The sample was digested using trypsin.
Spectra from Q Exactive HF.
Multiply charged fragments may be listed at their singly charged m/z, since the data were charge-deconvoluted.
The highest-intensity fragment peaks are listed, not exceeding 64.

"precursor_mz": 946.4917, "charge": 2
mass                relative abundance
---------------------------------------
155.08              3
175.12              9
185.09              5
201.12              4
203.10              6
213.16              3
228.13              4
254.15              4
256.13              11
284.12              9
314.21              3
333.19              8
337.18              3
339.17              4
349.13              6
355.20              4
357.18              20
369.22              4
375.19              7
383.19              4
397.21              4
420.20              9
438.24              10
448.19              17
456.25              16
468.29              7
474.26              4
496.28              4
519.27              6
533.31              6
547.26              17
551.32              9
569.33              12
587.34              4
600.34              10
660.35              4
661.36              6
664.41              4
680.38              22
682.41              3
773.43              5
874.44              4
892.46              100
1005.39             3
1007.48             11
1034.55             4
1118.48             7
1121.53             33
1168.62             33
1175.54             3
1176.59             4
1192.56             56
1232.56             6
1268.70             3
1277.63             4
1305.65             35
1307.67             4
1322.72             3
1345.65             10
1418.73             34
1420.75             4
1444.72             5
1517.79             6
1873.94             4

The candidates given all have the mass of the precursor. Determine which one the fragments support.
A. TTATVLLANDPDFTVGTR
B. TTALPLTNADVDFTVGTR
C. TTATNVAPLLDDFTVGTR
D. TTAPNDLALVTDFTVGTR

A

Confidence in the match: very high, 99%
Explained peaks:
y1 175.12
y3 333.19
y5 533.31
y6 680.38
y8 892.46
y9 1007.48
y10 1121.53
y11 1192.56
y12 1305.65
y13 1418.73
y14 1517.79
b2 203.10
b4 375.19
b5 474.26
b6 587.34
y8-H2O 874.44
y11-NH3 1175.54
b2-H2O 185.09
b3-H2O 256.13
b4-H2O 357.18
b5-H2O 456.25
b6-H2O 569.33
b7-H2O 682.41
int(TV) 201.12
int(VL) 213.16
int(TVL) 314.21